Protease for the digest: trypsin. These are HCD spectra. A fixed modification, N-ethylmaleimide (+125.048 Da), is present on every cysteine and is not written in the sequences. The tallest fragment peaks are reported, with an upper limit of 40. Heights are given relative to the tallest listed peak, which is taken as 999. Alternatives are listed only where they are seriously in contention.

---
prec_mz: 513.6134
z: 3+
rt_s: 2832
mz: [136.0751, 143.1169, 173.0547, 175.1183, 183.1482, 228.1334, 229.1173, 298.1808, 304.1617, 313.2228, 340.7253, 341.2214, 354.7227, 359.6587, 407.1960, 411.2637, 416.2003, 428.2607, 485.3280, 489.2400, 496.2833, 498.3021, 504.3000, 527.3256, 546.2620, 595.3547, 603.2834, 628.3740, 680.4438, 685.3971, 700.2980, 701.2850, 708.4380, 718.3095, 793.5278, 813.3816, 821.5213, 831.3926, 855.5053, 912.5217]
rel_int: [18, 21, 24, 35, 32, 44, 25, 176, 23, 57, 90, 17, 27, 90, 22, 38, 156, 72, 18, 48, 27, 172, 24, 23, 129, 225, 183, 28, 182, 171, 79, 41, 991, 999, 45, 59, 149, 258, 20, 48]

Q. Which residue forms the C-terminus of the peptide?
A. Arginine (R).

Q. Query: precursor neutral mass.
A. Multiplying (m/z − 1.00728) by 3 gives a neutral mass of 1537.818 Da.

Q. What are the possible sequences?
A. VRLEPIIN[+0.9840]GGGQER - 99%

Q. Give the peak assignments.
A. 173.0547 (int. N[+0.9840]G), 175.1183 (y1), 229.1173 (int. IN[+0.9840]), 298.1808 (b5^2), 304.1617 (y2), 354.7227 (b6^2), 359.6587 (y7^2), 407.1960 (y8-18^2), 411.2637 (b7^2), 416.2003 (y8^2), 489.2400 (y4), 496.2833 (int. RLEP), 498.3021 (b4), 546.2620 (y5), 595.3547 (b5), 603.2834 (y6), 680.4438 (a6), 700.2980 (y7-18), 701.2850 (y7-17), 708.4380 (b6), 718.3095 (y7), 793.5278 (a7), 813.3816 (y8-18), 821.5213 (b7), 831.3926 (y8)

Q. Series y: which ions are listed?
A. y1, y2, y4, y5, y6, y7 and y8.